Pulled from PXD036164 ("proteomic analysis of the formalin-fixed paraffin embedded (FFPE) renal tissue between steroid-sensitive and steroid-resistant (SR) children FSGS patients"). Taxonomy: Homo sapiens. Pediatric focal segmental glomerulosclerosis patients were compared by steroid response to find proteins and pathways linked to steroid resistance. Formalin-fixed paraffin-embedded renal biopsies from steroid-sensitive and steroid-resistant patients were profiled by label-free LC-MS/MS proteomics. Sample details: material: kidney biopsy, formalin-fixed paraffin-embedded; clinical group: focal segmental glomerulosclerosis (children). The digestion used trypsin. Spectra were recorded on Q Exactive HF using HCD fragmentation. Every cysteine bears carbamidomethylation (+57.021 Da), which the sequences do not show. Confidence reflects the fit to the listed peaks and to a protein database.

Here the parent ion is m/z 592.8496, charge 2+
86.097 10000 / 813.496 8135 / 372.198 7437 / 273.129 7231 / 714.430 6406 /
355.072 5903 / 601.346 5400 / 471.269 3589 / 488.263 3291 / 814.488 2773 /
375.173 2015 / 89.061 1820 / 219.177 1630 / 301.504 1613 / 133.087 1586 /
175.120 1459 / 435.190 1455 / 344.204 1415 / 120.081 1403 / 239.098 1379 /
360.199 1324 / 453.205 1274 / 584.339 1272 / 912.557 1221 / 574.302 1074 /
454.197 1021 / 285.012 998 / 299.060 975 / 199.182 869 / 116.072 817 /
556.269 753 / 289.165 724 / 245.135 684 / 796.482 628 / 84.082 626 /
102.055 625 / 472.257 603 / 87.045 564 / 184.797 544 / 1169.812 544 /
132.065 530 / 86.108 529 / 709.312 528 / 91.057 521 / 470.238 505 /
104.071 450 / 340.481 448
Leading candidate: (+27.99)-MLVVLLQANR
Certainty: fairly confident
Mods: formylation on the N-terminus
Elemental formula: C52H93N15O14S
Precursor error: +8.4 ppm
Cleavages seen: 8 of 9
From protein: Annexin A5 (ANXA5, P08758)
Precursor neutral mass: 1183.685 Da
Order taken from the database: M1-L2
Fragment matches: 175.120: y1 +R | 289.165: y2 +N | 360.199: y3 +A | 488.263: y4 +Q | 601.346: y5 +L | 714.430: y6 +L | 813.496: y7 +V | 912.557: y8 +V | 273.129: b2 +(+27.99)-ML | 372.198: b3 +V | 471.269: b4 +V | 584.339: b5 +L | 796.482: y7-NH3 | 245.135: a2 | 344.204: a3 | 86.097: imm. L/I